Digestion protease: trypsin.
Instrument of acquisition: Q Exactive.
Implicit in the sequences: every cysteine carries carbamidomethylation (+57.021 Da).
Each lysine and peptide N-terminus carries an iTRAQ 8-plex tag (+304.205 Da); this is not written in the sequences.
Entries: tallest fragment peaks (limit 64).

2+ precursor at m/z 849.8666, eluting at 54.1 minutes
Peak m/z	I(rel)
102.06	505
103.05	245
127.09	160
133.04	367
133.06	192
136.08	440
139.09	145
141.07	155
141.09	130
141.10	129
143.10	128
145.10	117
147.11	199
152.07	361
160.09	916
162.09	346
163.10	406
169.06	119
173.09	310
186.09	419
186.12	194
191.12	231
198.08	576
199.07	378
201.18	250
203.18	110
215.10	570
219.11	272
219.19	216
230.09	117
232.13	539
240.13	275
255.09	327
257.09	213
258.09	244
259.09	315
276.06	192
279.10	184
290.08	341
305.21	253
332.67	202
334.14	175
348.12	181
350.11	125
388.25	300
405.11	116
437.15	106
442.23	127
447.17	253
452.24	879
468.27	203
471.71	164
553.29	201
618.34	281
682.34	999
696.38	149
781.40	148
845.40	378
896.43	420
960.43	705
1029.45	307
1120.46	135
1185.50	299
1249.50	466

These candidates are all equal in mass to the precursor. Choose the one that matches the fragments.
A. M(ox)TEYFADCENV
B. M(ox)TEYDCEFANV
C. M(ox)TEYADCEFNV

Candidate B: M(ox)TEYDCEFANV. In terms of matched b and y ions, the counts are 5 for A, 8 for B and 5 for C.

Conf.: 99%
Explained peaks: 682.34 b3; 452.24 b1; 960.43 b5; 215.10 y2-NH3; 232.13 y2; 102.06 Imm-E; 1249.50 b7; 136.08 Imm-Y; 896.43 b5-CH4SO; 845.40 b4; 133.04 Imm-C(cam); 1185.50 b7-CH4SO; 618.34 b3-CH4SO; 305.21 cleaved tag; 553.29 b2; 781.40 b4-CH4SO; 1120.46 b6; 405.11 int. DCE; 437.15 int. CEF